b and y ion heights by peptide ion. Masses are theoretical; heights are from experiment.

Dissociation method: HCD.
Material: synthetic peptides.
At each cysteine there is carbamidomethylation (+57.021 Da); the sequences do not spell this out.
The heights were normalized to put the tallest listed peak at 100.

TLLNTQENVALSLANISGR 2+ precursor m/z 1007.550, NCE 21
1. 175.12, 6 = y1
2. 215.14, 16 = b2
3. 232.14, 20 = y2
4. 319.17, 78 = y3
5. 328.22, 10 = b3
6. 432.26, 18 = y4
7. 442.27, 13 = b4
8. 543.31, 12 = b5
9. 546.30, 41 = y5
10. 617.34, 52 = y6
11. 671.37, 11 = b6
12. 672.37, 3 = y13^2
13. 730.42, 33 = y7
14. 736.40, 2 = y14^2
15. 786.92, 3 = y15^2
16. 800.41, 14 = b7
17. 817.45, 98 = y8
18. 843.94, 19 = y16^2
19. 900.48, 34 = y17^2
20. 914.46, 6 = b8
21. 930.54, 47 = y9
22. 957.03, 1 = y18^2
23. 1001.57, 100 = y10
24. 1013.53, 44 = b9
25. 1084.56, 21 = b10
26. 1100.64, 15 = y11
27. 1197.65, 27 = b11
28. 1214.69, 27 = y12
29. 1284.68, 8 = b12
30. 1343.73, 26 = y13
31. 1397.76, 3 = b13
32. 1468.80, 8 = b14
33. 1471.79, 16 = y14
34. 1572.83, 14 = y15
35. 1582.84, 4 = b15
36. 1686.88, 8 = y16
37. 1695.93, 16 = b16
38. 1782.96, 4 = b17
39. 1799.96, 1 = y17

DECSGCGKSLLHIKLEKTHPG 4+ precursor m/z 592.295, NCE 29
1. 173.09, 42 = y2
2. 245.08, 37 = b2
3. 310.15, 4 = y3
4. 405.11, 5 = b3
5. 455.26, 5 = y8^2
6. 511.80, 4 = y9^2
7. 539.29, 3 = y5
8. 580.33, 8 = y10^2
9. 606.67, 3 = y16^3
10. 625.68, 16 = y17^3
11. 636.87, 4 = y11^2
12. 654.69, 50 = y18^3
13. 668.34, 5 = y6
14. 708.03, 100 = y19^3
15. 732.03, 5 = b19^3
16. 736.93, 9 = y13^2
17. 751.05, 4 = y20^3
18. 781.42, 8 = y7
19. 829.49, 4 = y15^2
20. 909.51, 7 = y16^2
21. 909.52, 7 = y8
22. 1022.60, 3 = y9

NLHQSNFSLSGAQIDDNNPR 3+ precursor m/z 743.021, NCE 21
1. 175.12, 2 = y1
2. 228.13, 1 = b2
3. 272.17, 31 = y2
4. 347.67, 1 = b6^2
5. 365.19, 2 = b3
6. 365.66, 1 = y6^2
7. 386.21, 9 = y3
8. 421.20, 4 = b7^2
9. 422.20, 7 = y7^2
10. 464.72, 10 = b8^2
11. 486.23, 18 = y8^2
12. 493.25, 3 = b4
13. 500.26, 7 = y4
14. 521.26, 12 = b9^2
15. 521.75, 14 = y9^2
16. 550.26, 11 = y10^2
17. 564.78, 20 = b10^2
18. 580.28, 2 = b5
19. 593.29, 14 = b11^2
20. 593.78, 26 = y11^2
21. 615.28, 18 = y5
22. 628.80, 36 = b12^2
23. 650.32, 6 = y12^2
24. 692.83, 44 = b13^2
25. 693.83, 10 = y13^2
26. 694.33, 6 = b6
27. 730.31, 100 = y6
28. 749.38, 33 = b14^2
29. 767.37, 1 = y14^2
30. 806.89, 4 = b15^2
31. 824.39, 1 = y15^2
32. 841.40, 11 = b7
33. 843.40, 60 = y7
34. 864.40, 2 = b16^2
35. 867.91, 1 = y16^2
36. 921.42, 2 = b17^2
37. 928.43, 11 = b8
38. 931.93, 1 = y17^2
39. 971.45, 32 = y8
40. 978.45, 8 = b18^2
41. 1000.46, 1 = y18^2
42. 1041.51, 15 = b9
43. 1042.49, 14 = y9
44. 1099.51, 15 = y10
45. 1128.54, 10 = b10
46. 1185.56, 5 = b11
47. 1186.54, 16 = y11
48. 1256.60, 11 = b12
49. 1299.63, 2 = y12
50. 1384.66, 4 = b13
51. 1386.66, 1 = y13
52. 1497.74, 1 = b14

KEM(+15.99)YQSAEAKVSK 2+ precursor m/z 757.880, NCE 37
1. 147.11, 27 = y1
2. 234.14, 100 = y2
3. 258.14, 14 = b2
4. 333.21, 54 = y3
5. 405.18, 12 = b3
6. 461.31, 17 = y4
7. 532.35, 18 = y5
8. 641.31, 11 = b11^2
9. 661.39, 6 = y6
10. 696.30, 9 = b5
11. 732.43, 13 = y7
12. 819.46, 29 = y8
13. 854.37, 14 = b7
14. 983.41, 19 = b8
15. 1054.45, 33 = b9
16. 1110.58, 18 = y10
17. 1182.55, 9 = b10

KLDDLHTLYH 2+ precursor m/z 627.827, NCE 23
1. 156.08, 100 = y1
2. 242.19, 7 = b2
3. 319.14, 28 = y2
4. 357.21, 7 = b3
5. 432.22, 6 = y3
6. 472.24, 14 = b4
7. 533.27, 12 = y4
8. 550.29, 5 = b9^2
9. 563.78, 16 = y9^2
10. 585.32, 6 = b5
11. 670.33, 11 = y5
12. 722.38, 13 = b6
13. 783.41, 12 = y6
14. 823.43, 6 = b7
15. 898.44, 7 = y7
16. 936.51, 16 = b8
17. 1013.47, 18 = y8
18. 1099.58, 52 = b9
19. 1126.55, 16 = y9

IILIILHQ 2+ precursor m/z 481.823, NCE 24
1. 227.18, 55 = b2
2. 284.14, 16 = y2
3. 340.26, 14 = b3
4. 368.74, 3 = y6^2
5. 397.22, 9 = y3
6. 453.34, 3 = b4
7. 510.30, 19 = y4
8. 623.39, 27 = y5
9. 736.47, 100 = y6
10. 849.56, 11 = y7

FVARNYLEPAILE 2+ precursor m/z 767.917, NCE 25
1. 148.06, 9 = y1
2. 247.14, 3 = b2
3. 261.14, 74 = y2
4. 318.18, 1 = b3
5. 374.23, 8 = y3
6. 432.74, 1 = b7^2
7. 445.27, 1 = y4
8. 474.28, 1 = b4
9. 497.26, 8 = b8^2
10. 542.32, 65 = y5
11. 545.79, 25 = b9^2
12. 581.31, 73 = b10^2
13. 588.33, 2 = b5
14. 609.33, 1 = y10^2
15. 637.85, 52 = b11^2
16. 644.85, 1 = y11^2
17. 671.36, 6 = y6
18. 694.38, 14 = y12^2
19. 694.39, 14 = b12^2
20. 751.39, 4 = b6
21. 784.45, 1 = y7
22. 864.47, 20 = b7
23. 993.52, 100 = b8
24. 1090.57, 1 = b9
25. 1161.61, 43 = b10
26. 1217.65, 1 = y10
27. 1274.69, 57 = b11
28. 1288.69, 2 = y11
29. 1387.76, 2 = y12
30. 1387.77, 2 = b12